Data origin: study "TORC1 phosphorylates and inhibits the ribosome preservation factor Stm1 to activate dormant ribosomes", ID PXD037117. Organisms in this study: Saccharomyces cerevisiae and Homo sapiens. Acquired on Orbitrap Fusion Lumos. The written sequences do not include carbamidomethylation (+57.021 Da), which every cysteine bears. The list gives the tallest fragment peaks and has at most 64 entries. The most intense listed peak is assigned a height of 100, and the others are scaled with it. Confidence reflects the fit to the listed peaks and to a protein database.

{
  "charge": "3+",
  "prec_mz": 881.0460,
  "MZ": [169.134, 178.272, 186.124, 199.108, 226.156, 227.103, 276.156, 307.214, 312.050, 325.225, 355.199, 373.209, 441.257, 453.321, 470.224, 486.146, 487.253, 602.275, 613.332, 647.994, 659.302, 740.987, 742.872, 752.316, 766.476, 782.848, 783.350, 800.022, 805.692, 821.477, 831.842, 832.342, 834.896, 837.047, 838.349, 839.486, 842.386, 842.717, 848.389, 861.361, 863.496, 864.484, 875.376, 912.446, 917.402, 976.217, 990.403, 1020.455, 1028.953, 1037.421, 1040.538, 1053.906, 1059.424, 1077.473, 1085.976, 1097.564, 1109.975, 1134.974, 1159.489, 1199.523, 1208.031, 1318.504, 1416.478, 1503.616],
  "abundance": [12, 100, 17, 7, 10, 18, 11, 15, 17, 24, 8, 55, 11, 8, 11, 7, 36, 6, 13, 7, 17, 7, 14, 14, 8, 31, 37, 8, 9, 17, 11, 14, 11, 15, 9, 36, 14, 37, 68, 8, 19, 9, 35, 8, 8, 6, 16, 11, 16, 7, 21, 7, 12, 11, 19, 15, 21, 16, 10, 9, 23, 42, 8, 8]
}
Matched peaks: 276.156 [y2], 373.209 [y3], 487.253 [y4], 602.275 [y5], 659.302 [y6], 875.376 [y8], 990.403 [y9], 1416.478 [y13], 838.349 [y23^3], 226.156 [b2], 325.225 [b3], 453.321 [b4], 1040.538 [b9], 1097.564 [b10], 613.332 [b11^2], 742.872 [b14^2], 1134.974 [b21^2], 355.199 [y3-18], 470.224 [y4-17], 1059.424 [y10-98], 1318.504 [y13-98], 1503.616 [y15-98], 752.316 [y15-98^2], 1109.975 [y21-98^2], 1208.031 [y23-98^2], 307.214 [b3-18], 834.896 [b16-98^2], 1028.953 [b20-98^2], 1085.976 [b21-98^2], 848.389 [precursor-98^3], 186.124 [internal-GK], 199.108 [internal-PE-28], 227.103 [internal-PE]
Candidate: KPVKENQSEGKGSDS[+79.9663]DSEGDNPEK [90%]; or KPVKENQSEGKGS[+79.9663]DSDSEGDNPEK [10%]
Localization is not certain.
Formula: C102H166N31O49P
Calculated mass: 2640.1188 Da
Error: -1.0 ppm
Backbone bonds with an ion: 15 of 23
Precursor neutral mass: 2640.116 Da
Stretches of unproven order: E5-E9, G12-D14, S17-E18, E23-K24